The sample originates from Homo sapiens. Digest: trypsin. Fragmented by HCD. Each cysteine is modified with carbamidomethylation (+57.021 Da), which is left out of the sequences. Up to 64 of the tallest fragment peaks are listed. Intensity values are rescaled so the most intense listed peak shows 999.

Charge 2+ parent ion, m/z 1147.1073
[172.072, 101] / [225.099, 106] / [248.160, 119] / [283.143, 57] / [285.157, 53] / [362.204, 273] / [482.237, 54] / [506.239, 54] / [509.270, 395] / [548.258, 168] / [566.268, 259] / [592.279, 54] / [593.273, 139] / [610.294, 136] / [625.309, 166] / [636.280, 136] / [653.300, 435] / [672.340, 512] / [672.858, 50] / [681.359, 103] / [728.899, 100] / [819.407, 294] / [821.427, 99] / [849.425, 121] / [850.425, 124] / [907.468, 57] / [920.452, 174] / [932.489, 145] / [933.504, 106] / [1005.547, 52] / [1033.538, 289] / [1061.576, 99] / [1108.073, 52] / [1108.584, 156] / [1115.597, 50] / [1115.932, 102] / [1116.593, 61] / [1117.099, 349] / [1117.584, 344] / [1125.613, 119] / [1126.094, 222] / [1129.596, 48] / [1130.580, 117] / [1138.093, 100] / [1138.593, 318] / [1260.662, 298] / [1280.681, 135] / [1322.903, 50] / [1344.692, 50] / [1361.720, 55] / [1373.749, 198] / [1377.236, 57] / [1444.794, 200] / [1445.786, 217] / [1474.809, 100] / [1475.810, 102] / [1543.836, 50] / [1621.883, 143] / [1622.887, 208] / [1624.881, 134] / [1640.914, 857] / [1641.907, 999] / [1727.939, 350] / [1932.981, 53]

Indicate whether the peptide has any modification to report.
Yes. Reportable: carbamylation on the N-terminus.

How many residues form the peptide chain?
Its length is 20 residues.

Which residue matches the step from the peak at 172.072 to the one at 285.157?
Difference 113.085, in line with leucine or isoleucine (L/I) (residue mass 113.084).

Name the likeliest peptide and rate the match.
(carb)-QLGSHSPVALLNTLFYFNTK - near certain

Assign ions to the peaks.
b1+ (172.072), int SH (225.099), y2+ (248.160), b2+ (285.157), y3+ (362.204), y4+ (509.270), b5-H2O+ (548.258), b5+ (566.268), a6+ (625.309), b6-NH3+ (636.280), b6+ (653.300), y5+ (672.340), b13-NH3++ (672.858), b13++ (681.359), b14-H2O++ (728.899), y6+ (819.407), a8+ (821.427), b8+ (849.425), b8+ 13C (850.425), b9+ (920.452), y7+ (932.489), a10+ (1005.547), b10+ (1033.538), y19++ (1061.576), b11-NH3+ (1129.596), prec-H2O++ (1138.093), prec-NH3++ (1138.593), b12+ (1260.662), b13-NH3+ (1344.692), b13+ (1361.720), y11+ (1373.749), y12+ (1444.794), y12+ 13C (1445.786), b14+ (1474.809), b14+ 13C (1475.810), y13+ (1543.836), b15+ (1621.883), y14-H2O+ (1622.887), y14+ (1640.914), y14+ 13C (1641.907), y15+ (1727.939)

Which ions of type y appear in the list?
y2, y3, y4, y5, y6, y7, y11, y12, y13, y14, y15 and y19.

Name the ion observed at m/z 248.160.
The peak at m/z 248.160 comes from y2+, that is, the last 2 residues (TK), charge 1+.

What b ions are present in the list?
b1, b2, b5, b6, b8, b9, b10, b12, b13, b14 and b15.

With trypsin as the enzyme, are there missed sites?
No, none.